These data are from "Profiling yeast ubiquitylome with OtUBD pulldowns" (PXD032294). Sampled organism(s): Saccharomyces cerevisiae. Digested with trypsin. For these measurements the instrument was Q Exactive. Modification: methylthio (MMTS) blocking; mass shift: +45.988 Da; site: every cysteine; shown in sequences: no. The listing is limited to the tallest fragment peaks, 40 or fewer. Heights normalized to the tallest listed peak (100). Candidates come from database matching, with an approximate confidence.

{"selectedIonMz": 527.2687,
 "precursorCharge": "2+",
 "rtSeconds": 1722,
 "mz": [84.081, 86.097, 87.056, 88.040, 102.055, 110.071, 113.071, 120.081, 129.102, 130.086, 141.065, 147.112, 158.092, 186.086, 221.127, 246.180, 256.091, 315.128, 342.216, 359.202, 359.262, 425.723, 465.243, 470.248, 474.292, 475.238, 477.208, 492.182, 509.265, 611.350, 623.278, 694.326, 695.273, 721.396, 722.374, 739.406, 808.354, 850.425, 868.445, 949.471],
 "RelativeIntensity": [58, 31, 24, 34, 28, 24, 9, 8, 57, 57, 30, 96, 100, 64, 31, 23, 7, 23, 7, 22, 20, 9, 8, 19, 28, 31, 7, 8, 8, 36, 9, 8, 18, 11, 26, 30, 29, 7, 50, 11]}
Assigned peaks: 147.112 is y1 +K; 246.180 is y2 +V; 359.262 is y3 +L; 474.292 is y4 +N(+0.98); 611.350 is y5 +H; 739.406 is y6 +Q; 868.445 is y7 +E; 470.248 is y8^2 +A; 186.086 is b2 +NA; 315.128 is b3 +E; 695.273 is b6 +QHN(+0.98); 808.354 is b7 +L; 129.102 is y1-H2O; 130.086 is y1-NH3; 722.374 is y6-NH3; 425.723 is y7-H2O^2; 87.056 is a1; 158.092 is a2; 465.243 is internal HN(+0.98)LV; 84.081 is immonium K-NH3; 86.097 is immonium L/I; 102.055 is immonium E; 110.071 is immonium H
Assignment: NAEQHN(+0.98)LVK
Assignment confidence: confident
Could also be: none
Molecular formula: C44H72N14O16; Calculated monoisotopic mass: 1052.5251 Da; Precursor mass error: -2.1 ppm; Cleavages seen: 8 of 8; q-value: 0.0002; Neutral mass: 1052.523 Da